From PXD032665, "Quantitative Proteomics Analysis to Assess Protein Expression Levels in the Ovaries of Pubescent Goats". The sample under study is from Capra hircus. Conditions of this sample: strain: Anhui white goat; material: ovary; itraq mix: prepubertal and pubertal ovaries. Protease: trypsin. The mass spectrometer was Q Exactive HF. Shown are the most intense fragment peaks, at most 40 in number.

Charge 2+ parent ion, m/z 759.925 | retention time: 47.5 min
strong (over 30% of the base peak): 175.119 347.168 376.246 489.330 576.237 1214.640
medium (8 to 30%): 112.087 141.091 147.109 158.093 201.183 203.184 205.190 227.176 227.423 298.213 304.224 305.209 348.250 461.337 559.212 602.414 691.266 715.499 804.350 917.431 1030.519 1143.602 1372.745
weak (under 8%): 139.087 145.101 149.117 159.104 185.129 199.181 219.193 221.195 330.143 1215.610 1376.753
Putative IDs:
* (itraq8)-AILILDNDGDR 99%
Modifications: an iTRAQ 8-plex tag on the N-terminus
Molecular formula: C58[13C]7H111N18[15N]O22
Calculated mass: 1517.8356 Da
Explained intensity: 70%
Bonds covered: 8 of 10
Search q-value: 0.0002
Measured neutral mass: 1517.835 Da
Order not fixed by the main ion series: N7-D8, G9-D10
Marked peaks:
112.087,immonium R-NH3
158.093,y1-NH3
175.119,y1
199.181,int. IL-CO
227.176,int. IL
330.143,y3-NH3
347.168,y3
376.246,b1
461.337,a2
489.330,b2
559.212,y5-NH3
576.237,y5
602.414,b3
691.266,y6
715.499,b4
804.350,y7
917.431,y8
1030.519,y9
1143.602,y10